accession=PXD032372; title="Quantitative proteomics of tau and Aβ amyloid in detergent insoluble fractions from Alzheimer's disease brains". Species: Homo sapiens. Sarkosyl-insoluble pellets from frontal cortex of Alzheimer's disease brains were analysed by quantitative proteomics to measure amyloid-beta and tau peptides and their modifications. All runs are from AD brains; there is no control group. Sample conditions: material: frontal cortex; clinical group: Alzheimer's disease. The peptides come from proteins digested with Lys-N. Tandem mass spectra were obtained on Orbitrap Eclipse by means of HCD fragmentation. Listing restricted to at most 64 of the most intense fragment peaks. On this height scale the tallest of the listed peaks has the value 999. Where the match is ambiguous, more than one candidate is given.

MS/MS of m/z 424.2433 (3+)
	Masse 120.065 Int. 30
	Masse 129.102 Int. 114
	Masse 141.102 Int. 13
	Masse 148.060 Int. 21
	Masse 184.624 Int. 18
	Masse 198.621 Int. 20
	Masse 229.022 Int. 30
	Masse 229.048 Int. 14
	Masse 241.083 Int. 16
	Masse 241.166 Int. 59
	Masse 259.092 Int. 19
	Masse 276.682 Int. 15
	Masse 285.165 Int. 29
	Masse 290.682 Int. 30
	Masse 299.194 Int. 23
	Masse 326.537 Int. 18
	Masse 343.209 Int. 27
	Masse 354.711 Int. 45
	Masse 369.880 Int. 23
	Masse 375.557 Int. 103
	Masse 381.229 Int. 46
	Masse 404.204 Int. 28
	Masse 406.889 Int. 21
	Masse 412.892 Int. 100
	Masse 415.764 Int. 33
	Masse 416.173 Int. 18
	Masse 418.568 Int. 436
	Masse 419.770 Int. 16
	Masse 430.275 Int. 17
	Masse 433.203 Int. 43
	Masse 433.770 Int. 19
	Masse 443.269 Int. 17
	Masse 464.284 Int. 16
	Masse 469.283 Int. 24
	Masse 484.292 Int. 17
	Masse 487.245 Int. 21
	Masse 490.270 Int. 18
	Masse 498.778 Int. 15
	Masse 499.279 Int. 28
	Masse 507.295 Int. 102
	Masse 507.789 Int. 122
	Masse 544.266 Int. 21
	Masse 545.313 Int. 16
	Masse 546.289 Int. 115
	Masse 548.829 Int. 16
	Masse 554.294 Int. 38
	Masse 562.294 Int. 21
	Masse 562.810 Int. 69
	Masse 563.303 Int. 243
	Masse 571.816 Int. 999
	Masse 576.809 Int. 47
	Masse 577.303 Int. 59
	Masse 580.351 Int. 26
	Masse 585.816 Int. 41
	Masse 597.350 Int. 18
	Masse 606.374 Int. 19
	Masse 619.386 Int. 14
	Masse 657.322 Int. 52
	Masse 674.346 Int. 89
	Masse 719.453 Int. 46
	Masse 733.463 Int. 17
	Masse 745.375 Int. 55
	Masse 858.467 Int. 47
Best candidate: KQRLAQIREE (prob. 0.99)
Calculated monoisotopic mass: 1269.7153 Da
Precursor error: -5.7 ppm
Matched intensity: 66%
Observed mass: 1269.708 Da
Fragment assignments: 571.816 is y9^2, 418.568 is precursor-NH3^3, 563.303 is y9-NH3^2, 507.789 is y8^2, 546.289 is y4, 674.346 is y5, 562.810 is y9-H2O^2, 745.375 is y6, 657.322 is y5-NH3, 858.467 is y7, 354.711 is b6-NH3^2, 433.203 is y3, 290.682 is b5-NH3^2, 285.165 is internal QR, 499.279 is y8-NH3^2, 580.351 is b5-NH3, 299.194 is b5^2, 148.060 is y1, 198.621 is b3-NH3^2, 259.092 is y2-H2O, 416.173 is y3-NH3, 419.770 is b7^2, 498.778 is y8-H2O^2